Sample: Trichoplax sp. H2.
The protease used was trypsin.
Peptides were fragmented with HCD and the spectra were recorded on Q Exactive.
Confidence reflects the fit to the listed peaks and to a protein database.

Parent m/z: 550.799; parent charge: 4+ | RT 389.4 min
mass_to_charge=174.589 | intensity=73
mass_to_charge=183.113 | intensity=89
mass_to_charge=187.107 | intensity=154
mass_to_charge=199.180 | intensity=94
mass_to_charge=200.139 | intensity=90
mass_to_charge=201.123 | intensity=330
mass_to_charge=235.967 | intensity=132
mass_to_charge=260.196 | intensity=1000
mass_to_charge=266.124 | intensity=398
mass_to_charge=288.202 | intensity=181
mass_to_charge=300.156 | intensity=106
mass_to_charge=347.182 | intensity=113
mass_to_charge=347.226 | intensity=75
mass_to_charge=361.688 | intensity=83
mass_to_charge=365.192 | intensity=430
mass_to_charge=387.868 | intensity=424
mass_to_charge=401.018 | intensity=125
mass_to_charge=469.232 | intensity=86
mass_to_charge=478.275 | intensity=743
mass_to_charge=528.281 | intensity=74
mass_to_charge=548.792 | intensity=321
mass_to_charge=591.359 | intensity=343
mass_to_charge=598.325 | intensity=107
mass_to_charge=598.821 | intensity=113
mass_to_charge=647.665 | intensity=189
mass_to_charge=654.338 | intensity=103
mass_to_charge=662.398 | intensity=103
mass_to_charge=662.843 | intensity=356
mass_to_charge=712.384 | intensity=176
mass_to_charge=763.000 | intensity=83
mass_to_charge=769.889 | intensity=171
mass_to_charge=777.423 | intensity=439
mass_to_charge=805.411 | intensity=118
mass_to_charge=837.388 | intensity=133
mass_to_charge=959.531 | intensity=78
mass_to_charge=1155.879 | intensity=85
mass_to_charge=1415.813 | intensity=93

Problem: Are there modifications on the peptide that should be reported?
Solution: No, none to report.

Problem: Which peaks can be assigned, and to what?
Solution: 174.589 [b3-NH3²⁺] | 260.196 [y2] | 266.124 [b2] | 300.156 [LAD internal] | 347.182 [b3-H2O] | 365.192 [b3] | 478.275 [b4] | 548.792 [y9²⁺] | 591.359 [b5] | 598.325 [y10²⁺] | 598.821 [y10²⁺ 13C] | 647.665 [b17³⁺] | 654.338 [y11-NH3²⁺] | 662.398 [b6] | 662.843 [y11²⁺] | 712.384 [y12²⁺] | 769.889 [y13²⁺] | 777.423 [b7] | 805.411 [y14²⁺]

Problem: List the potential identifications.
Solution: HQVLLADVEVHAERVEDLK
Match confidence: very strong
Could also be: none

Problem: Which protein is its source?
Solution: SH3 domain-containing protein (TRIADDRAFT_59818, B3S6I6, Trichoplax adhaerens), residues 1646 to 1664.

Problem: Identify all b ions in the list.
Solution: b2, b3, b4, b5, b6, b7 and b17.

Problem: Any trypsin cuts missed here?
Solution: Missed cleavage count: 1; located after R14.

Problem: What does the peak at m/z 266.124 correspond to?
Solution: That peak, m/z 266.124, is b2: the first 2 residues (HQ), charge 1+.